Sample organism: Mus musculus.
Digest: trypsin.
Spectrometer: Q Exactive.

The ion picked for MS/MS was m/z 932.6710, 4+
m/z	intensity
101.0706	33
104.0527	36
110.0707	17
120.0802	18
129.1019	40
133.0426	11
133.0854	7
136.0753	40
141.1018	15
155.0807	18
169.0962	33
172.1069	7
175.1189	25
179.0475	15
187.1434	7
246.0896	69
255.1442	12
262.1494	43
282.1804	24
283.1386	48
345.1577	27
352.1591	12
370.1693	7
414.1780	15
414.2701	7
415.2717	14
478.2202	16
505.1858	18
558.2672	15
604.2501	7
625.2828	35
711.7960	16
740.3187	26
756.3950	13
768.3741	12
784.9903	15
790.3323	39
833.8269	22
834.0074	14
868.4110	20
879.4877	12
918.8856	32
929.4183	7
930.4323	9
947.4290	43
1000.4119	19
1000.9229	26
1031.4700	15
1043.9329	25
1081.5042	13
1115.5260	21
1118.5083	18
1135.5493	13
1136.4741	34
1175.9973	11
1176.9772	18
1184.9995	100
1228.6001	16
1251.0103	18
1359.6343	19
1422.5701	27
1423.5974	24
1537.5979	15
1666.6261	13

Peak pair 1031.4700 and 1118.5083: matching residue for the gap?
The residue matching the gap of 87.0383 is serine (S), residue mass 87.0320.

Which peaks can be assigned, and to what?
ion	m/z
immonium Q	101.07
immonium M	104.05
immonium F	120.08
immonium C(cam)	133.04
immonium Y	136.08
internal PA-CO	141.10
internal PG	155.08
internal PA	169.10
y1	175.12
b2	246.09
y2	262.15
internal PAI	282.18
internal PGQ	283.14
b3	345.16
internal PGQS	370.17
internal MPGQ	414.18
y4	478.22
b4	505.19
b10++	558.27
b5	604.25
y5	625.28
y12++	711.80
y6	740.32
y21+++	790.33
y14++	833.83
y22+++	834.01
y7	868.41
y16++	918.89
b8-H2O	929.42
b8-NH3	930.43
b8	947.43
y17++	1000.41
y8	1031.47
y18++	1043.93
b10	1115.53
y9	1118.51
y20++	1136.47
y21-H2O++	1176.00
y21++	1185.00
b11	1228.60
b12	1359.63
y12	1422.57
y13	1537.60
y14	1666.63

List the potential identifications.
MNVC[Carbamidomethyl]VSKQPAIMPGQSYGLEDGSC[Carbamidomethyl]SYKDFSESR (confidence 0.99)

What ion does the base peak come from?
The ion y21++ accounts for m/z 1184.9995: the last 21 residues (PGQSYGLEDGSCSYKDFSESR), charge 2+.

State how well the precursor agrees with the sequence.
The calculated m/z is 932.6678, so the error is +3.4 ppm.